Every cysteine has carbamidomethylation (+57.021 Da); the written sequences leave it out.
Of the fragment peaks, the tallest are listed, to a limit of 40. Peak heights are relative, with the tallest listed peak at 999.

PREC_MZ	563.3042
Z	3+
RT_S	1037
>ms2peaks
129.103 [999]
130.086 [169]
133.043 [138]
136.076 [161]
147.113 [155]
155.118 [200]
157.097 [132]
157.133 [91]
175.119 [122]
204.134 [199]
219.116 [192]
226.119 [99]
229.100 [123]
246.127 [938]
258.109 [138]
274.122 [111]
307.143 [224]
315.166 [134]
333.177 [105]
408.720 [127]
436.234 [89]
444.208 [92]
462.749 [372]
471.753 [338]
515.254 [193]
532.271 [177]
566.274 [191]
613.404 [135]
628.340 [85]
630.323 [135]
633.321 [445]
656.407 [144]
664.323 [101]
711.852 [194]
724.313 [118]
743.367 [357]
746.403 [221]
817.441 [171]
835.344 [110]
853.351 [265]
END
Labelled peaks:
y(1)-18 129.103
y(1)-17 130.086
y(1) 147.113
y(2) 204.134
y(3)-18 315.166
y(3) 333.177
b(7)^2+ 436.234
y(4)-17 444.208
b(8)-18^2+ 462.749
b(8)^2+ 471.753
b(4) 515.254
y(5) 532.271
b(5) 628.340
y(6) 633.321
b(6) 743.367
y(7) 746.403
y(8) 817.441
Top candidate: KRDDLDKAITAQEGK
Probability correct: 0.99
Modifications: none | Formula: C70H122N22O26 | Share of listed intensity explained: 51% | Backbone bonds with an ion: 10 of 14 | Source protein: Spectrin alpha chain, erythrocytic 1 (SPTA1, P02549) | Residues: 1435-1449 | Species: Homo sapiens

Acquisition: Sample origin: Homo sapiens. Recorded for this sample: material: lung tissue; clinical group: adjacent non-tumor lung; method: label-free LC-MS/MS, Q Exactive, basic reversed-phase fractionation; fraction: bRPLC fraction 01. enzyme=trypsin. Peptide fragmentation: HCD.